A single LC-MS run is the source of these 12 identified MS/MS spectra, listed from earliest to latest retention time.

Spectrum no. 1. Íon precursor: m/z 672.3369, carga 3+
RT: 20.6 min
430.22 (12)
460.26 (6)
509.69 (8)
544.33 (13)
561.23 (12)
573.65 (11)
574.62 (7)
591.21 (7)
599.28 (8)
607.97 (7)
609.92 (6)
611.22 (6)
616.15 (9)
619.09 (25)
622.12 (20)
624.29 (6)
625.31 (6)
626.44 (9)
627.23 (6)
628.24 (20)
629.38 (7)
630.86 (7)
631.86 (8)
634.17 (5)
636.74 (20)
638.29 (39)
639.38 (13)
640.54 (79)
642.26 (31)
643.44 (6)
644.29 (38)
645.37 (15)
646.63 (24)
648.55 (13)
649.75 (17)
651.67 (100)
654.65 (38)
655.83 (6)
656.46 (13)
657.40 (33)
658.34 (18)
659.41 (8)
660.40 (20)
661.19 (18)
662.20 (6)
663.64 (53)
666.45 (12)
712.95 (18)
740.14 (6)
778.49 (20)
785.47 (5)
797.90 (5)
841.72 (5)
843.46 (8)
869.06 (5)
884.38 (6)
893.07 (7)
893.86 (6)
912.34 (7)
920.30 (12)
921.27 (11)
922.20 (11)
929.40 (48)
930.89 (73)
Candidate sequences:
- (+229.16)-TELSK(+229.16)EEC(+57.02)C(+57.02)STGR [fairly confident]
Share of listed intensity explained: 9%
Taxon: Homo sapiens
Peak annotations: b2 at 460.26, b7 2+ at 638.29, b4 at 660.40, precursor-H2O 3+ at 666.45, y6 at 740.14, y11 2+ at 778.49

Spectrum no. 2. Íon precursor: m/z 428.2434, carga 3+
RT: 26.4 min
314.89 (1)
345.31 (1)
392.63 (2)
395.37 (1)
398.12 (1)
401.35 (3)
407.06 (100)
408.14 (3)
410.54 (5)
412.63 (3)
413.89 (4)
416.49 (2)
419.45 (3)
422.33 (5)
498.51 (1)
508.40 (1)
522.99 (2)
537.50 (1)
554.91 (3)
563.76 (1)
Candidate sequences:
- (+229.16)-RLEM(+15.99)YGIR [fairly confident]
Share of listed intensity explained: 2%
Taxon: Homo sapiens
Peak annotations: b7 2+ at 554.91

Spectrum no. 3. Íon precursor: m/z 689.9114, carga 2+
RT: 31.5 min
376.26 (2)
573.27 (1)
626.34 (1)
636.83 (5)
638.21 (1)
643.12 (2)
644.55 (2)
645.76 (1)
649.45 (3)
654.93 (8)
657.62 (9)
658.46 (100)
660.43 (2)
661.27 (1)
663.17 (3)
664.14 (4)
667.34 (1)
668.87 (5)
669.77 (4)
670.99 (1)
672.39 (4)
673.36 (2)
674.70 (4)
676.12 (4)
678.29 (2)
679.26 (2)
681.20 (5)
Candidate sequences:
- (+229.16)-ASGQVM(+15.99)ALK(+229.16) [fairly confident]
Share of listed intensity explained: 4%
Taxon: Homo sapiens
Peak annotations: b5 at 672.39, b5 isotope at 673.36

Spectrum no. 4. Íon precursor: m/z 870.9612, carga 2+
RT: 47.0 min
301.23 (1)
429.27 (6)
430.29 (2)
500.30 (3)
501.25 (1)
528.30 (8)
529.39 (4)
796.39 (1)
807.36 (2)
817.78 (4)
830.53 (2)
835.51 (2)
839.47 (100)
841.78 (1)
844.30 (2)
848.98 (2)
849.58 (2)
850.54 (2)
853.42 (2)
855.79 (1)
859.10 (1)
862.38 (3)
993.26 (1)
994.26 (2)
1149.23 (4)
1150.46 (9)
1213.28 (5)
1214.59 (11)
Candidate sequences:
- (+229.16)-AQVPGPLTPEM(+15.99)EAR [fairly confident]
Share of listed intensity explained: 13%
Taxon: Homo sapiens
Peak annotations: b2 at 429.27, b2 isotope at 430.29, a3 at 500.30, b3 at 528.30, b3 isotope at 529.39, y7 at 849.58

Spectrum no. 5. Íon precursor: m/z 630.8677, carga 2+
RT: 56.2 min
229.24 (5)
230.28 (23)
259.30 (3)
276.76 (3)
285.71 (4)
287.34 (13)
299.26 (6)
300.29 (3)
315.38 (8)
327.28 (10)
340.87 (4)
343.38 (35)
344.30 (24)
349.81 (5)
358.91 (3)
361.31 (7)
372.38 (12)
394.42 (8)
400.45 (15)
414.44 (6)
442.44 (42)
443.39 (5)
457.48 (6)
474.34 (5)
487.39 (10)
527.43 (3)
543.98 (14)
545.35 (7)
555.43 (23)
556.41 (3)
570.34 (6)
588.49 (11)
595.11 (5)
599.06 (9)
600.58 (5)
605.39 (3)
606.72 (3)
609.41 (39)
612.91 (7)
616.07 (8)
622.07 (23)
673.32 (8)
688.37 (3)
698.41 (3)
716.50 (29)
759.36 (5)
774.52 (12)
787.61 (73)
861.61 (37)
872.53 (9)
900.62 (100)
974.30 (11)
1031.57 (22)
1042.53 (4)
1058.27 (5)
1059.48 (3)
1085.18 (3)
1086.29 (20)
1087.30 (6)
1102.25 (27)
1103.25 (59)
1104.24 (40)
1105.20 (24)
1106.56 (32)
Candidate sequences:
- (+229.16)-GLSTQAIWR [confident]
Share of listed intensity explained: 41%
Taxon: Homo sapiens
Peak annotations: a1 at 259.30, b1 at 287.34, y2-H2O at 343.38, y2 at 361.31, a2 at 372.38, b2 at 400.45, y3 at 474.34, b3 at 487.39, y4-H2O at 527.43, y4 at 545.35, b4 at 588.49, precursor-H2O 2+ at 622.07, b5-H2O at 698.41, b5 at 716.50, y6 at 774.52, b6 at 787.61, y7 at 861.61, b7 at 900.62

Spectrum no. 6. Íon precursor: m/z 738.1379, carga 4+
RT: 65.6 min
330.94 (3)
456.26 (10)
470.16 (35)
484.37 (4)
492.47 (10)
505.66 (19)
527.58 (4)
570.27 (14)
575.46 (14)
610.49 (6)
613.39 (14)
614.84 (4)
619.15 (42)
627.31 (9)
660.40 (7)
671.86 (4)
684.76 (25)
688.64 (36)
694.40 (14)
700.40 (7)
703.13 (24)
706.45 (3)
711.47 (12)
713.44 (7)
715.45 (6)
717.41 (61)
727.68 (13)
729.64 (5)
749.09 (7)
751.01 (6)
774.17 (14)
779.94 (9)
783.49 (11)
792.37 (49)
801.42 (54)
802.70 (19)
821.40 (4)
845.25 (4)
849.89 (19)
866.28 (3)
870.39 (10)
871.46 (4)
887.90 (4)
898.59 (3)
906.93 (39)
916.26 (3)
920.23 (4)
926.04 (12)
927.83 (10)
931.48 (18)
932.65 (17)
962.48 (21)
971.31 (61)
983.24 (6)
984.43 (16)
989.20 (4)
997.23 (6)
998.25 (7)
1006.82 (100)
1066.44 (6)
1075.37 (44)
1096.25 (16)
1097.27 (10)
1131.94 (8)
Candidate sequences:
- (+229.16)-GQC(+57.02)IIHAENDEK(+229.16)PEGLSPNLNR [confident]
Share of listed intensity explained: 67%
Taxon: Homo sapiens
Peak annotations: b6 2+ at 470.16, b7 2+ at 505.66, b3 at 575.46, y5 at 613.39, b12 3+ at 619.15, b10 2+ at 684.76, b4 at 688.64, b14 3+ at 694.40, y6 at 700.40, y17 3+ at 717.41, y11 2+ at 727.68, b17 3+ at 779.94, y12 2+ at 792.37, b5 at 801.42, y13 2+ at 849.89, y8 at 870.39, y8 isotope at 871.46, y14 2+ at 906.93, b21 3+ at 926.04, b12 2+ at 927.83, y15 2+ at 971.31, y16 2+ at 1006.82, y17 2+ at 1075.37, y18 2+ at 1131.94

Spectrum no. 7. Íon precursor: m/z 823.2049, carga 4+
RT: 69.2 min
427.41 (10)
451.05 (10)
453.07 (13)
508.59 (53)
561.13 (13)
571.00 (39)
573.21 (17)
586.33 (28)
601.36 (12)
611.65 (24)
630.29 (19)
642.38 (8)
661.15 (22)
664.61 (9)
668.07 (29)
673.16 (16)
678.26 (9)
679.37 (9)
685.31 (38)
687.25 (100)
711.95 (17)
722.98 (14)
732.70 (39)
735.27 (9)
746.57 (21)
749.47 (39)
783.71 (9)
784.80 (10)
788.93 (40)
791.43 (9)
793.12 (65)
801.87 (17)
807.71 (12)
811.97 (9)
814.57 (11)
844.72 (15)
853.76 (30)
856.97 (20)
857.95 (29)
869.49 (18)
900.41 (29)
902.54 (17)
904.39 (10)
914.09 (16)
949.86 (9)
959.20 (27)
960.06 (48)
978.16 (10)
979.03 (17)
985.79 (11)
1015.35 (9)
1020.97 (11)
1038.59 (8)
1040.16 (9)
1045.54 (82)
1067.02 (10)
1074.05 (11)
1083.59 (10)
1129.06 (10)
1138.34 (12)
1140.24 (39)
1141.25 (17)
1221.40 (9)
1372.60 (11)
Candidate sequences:
- (+229.16)-K(+229.16)AIEDEGGNPDEIEITSEGNK(+229.16)K(+229.16) [confident]
Share of listed intensity explained: 43%
Taxon: Homo sapiens
Peak annotations: b4 2+ at 451.05, b5 2+ at 508.59, y6 2+ at 561.13, b7 2+ at 601.36, y7 2+ at 611.65, y8 2+ at 668.07, b9 2+ at 687.25, y9 2+ at 732.70, y10 2+ at 788.93, b11 2+ at 793.12, y11 2+ at 853.76, b4 at 900.41, b13 2+ at 914.09, y15 2+ at 1045.54, y16 2+ at 1074.05, b17 2+ or y17-H2O 2+ at 1129.06, y17 2+ at 1138.34, b9 at 1372.60

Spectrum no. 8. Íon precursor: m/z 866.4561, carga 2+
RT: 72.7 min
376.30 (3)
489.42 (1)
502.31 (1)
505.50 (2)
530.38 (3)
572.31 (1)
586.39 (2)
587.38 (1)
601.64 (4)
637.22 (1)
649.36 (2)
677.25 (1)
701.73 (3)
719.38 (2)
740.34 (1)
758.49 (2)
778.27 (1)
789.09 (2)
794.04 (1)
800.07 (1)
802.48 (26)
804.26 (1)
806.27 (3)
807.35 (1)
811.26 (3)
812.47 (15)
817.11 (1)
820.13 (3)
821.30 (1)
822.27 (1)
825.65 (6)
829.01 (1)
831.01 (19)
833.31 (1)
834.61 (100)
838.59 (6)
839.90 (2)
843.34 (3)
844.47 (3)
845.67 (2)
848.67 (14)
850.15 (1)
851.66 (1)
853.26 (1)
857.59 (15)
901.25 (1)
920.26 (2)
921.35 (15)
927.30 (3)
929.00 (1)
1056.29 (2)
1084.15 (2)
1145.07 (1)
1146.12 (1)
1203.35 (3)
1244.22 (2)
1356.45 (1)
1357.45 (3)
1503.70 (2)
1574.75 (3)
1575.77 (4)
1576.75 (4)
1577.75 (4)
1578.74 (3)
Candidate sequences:
- (+229.16)-NVEM(+15.99)FM(+15.99)TIEK(+229.16) [fairly confident]
Share of listed intensity explained: 10%
Taxon: Homo sapiens
Peak annotations: y1 at 376.30, y5-H2O or b5-H2O at 848.67, precursor-H2O 2+ at 857.59

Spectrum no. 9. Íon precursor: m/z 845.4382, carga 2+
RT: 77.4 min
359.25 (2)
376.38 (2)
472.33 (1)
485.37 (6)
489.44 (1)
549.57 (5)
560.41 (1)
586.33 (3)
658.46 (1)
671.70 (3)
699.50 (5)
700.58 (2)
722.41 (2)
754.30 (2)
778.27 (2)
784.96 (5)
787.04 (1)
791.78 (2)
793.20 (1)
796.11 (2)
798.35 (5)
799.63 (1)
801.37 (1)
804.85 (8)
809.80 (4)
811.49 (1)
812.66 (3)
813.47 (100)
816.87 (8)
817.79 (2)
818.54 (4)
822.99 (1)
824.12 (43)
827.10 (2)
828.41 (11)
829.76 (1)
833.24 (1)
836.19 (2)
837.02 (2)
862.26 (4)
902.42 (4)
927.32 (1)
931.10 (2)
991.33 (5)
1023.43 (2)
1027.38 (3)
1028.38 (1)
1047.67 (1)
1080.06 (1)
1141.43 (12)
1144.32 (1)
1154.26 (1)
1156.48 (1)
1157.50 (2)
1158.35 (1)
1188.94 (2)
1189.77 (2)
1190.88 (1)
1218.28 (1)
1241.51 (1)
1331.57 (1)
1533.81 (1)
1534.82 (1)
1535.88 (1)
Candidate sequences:
- (+229.16)-ELNIEPTDLM(+15.99)NR [fairly confident]
Share of listed intensity explained: 14%
Taxon: Homo sapiens
Peak annotations: b3 at 586.33, b4 at 699.50, b4 isotope at 700.58, b5 at 828.41, y7 at 862.26, y8 at 991.33, b8 at 1141.43

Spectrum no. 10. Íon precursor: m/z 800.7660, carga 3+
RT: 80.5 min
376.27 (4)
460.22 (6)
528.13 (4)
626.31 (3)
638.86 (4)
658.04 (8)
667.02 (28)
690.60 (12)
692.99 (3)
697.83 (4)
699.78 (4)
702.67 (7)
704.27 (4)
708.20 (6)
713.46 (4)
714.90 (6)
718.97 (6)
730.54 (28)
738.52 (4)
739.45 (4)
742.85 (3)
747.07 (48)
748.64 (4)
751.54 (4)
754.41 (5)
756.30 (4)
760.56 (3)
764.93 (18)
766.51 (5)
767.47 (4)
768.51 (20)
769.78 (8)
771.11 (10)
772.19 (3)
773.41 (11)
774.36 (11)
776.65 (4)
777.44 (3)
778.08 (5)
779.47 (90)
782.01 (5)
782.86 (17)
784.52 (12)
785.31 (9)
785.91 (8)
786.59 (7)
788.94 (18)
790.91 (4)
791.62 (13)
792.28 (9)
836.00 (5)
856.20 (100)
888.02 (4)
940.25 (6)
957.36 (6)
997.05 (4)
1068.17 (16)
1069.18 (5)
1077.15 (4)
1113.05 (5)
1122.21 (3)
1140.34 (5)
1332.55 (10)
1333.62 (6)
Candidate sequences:
- (+229.16)-EANGEPIGAPGTSNHLLLAGPR [fairly confident]
Share of listed intensity explained: 16%
Taxon: Homo sapiens
Peak annotations: y6 at 626.31, y13 2+ at 667.02, y15 2+ or b5 at 730.54, y17 2+ at 836.00, b16 2+ at 888.02, b7 at 940.25, b9 at 1068.17, b9 isotope at 1069.18, y13 at 1332.55, y13 isotope at 1333.62

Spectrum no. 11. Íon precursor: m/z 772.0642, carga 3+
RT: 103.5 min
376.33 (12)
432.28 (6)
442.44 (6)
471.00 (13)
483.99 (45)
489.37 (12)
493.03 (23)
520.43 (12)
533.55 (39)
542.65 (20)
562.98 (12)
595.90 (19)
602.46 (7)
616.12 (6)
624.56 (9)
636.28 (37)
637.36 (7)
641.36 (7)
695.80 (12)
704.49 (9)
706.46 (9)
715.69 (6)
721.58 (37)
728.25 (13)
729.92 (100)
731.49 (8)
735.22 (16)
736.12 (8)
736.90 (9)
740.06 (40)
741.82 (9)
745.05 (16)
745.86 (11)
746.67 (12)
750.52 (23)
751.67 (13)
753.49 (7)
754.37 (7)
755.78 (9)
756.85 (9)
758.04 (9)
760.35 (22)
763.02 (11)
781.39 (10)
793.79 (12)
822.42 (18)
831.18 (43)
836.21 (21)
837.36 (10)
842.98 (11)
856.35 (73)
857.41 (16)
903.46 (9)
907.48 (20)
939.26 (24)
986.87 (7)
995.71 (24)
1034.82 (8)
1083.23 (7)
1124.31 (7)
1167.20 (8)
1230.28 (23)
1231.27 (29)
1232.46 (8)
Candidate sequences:
- (+229.16)-AVLQSGAPNGPWATVGM(+15.99)GEAR [confident]
Share of listed intensity explained: 45%
Taxon: Homo sapiens
Peak annotations: y4 at 432.28, b10 2+ at 562.98, y11 2+ at 595.90, b11-H2O 2+ at 602.46, y12 2+ at 624.56, y6 at 636.28, y6 isotope at 637.36, b4 at 641.36, b12 2+ at 704.49, b5 at 728.25, y14 2+ at 729.92, y7 at 735.22, y7 isotope at 736.12, b13 2+ at 740.06, b14-H2O 2+ at 781.39, y16 2+ at 793.79, b15-H2O 2+ at 831.18, y8 at 836.21, b7 at 856.35, b7 isotope at 857.41, y9 at 907.48, b19 2+ at 1034.82, b10 at 1124.31

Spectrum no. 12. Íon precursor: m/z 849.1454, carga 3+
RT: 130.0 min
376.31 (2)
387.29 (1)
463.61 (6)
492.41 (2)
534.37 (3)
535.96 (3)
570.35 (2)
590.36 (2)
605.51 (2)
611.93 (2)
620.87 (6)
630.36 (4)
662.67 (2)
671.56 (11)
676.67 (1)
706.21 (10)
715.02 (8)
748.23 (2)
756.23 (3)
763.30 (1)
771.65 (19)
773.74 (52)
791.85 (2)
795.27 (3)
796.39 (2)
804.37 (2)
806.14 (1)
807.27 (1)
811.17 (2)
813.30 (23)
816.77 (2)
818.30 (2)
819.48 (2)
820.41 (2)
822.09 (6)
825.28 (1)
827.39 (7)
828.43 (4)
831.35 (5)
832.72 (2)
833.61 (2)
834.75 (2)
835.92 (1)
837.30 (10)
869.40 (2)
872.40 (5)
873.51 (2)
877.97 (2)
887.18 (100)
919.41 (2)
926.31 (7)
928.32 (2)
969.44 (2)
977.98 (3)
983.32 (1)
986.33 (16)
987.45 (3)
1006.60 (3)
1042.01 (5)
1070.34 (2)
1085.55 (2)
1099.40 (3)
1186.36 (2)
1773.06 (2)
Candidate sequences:
- (+229.16)-AELAAAAVGSSTTSINVPAAASK(+229.16) [confident]
Share of listed intensity explained: 66%
Taxon: Homo sapiens
Peak annotations: y1 at 376.31, y3 at 534.37, b12-H2O 2+ at 620.87, b13-H2O 2+ at 671.56, b14-H2O 2+ at 715.02, b15-H2O 2+ at 771.65, y6 or y14-NH3 2+ at 773.74, b7 at 827.39, b16 2+ at 837.30, y7 at 872.40, y7 isotope at 873.51, b17-H2O 2+ at 877.97, b17 2+ at 887.18, y8 at 986.33, y8 isotope at 987.45, b20 2+ at 1006.60, b21 2+ at 1042.01, b22 2+ at 1085.55, y9 at 1099.40

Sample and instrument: The sample material stems from Homo sapiens. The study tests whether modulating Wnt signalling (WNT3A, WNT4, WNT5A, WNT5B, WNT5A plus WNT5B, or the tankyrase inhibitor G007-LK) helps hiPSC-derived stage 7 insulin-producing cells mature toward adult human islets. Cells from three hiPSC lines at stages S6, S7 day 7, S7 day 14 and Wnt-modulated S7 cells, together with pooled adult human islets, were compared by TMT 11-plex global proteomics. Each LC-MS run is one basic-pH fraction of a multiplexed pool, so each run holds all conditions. Conditions of this sample: run type: fraction series; material: hiPSC-derived pancreatic endocrine cells and adult pancreatic islets (mixed in TMT pool); extract: basic pH reversed-phase peptide fraction. The protease used was trypsin. Fragmentation: CID; instrument: Orbitrap Fusion. Fragment masses are of low resolution, good to about 0.5 m/z.